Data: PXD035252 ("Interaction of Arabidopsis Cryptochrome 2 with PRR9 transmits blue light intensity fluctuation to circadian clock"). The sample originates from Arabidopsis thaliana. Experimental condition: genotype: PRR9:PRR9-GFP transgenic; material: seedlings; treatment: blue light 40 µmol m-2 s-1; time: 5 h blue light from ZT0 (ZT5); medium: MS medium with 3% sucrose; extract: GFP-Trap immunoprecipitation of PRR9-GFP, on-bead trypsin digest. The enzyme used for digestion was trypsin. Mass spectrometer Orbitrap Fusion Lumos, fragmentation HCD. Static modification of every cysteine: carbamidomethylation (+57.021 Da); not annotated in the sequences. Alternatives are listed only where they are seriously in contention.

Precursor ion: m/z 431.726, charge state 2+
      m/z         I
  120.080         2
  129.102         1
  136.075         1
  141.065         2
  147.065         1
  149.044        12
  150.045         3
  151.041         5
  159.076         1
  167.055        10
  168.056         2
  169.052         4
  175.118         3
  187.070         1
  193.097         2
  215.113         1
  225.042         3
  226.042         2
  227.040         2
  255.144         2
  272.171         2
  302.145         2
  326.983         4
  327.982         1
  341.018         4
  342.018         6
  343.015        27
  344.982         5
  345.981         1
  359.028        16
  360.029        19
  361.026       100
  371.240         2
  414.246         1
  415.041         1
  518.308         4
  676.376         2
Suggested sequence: ADGTFVPR
Conf.: 0.90
Chemical formula: C38H59N11O12
Calculated monoisotopic mass: 861.4345 Da
Intensity explained: 8%
Neutral mass: 861.437 Da
Order not fixed by the main ion series: A1-D2, G3-T4
Fragment matches: 518.308: y4, 175.118: y1, 272.171: y2, 120.080: imm(F), 676.376: y6, 371.240: y3, 255.144: y2-NH3, 159.076: a2, 187.070: b2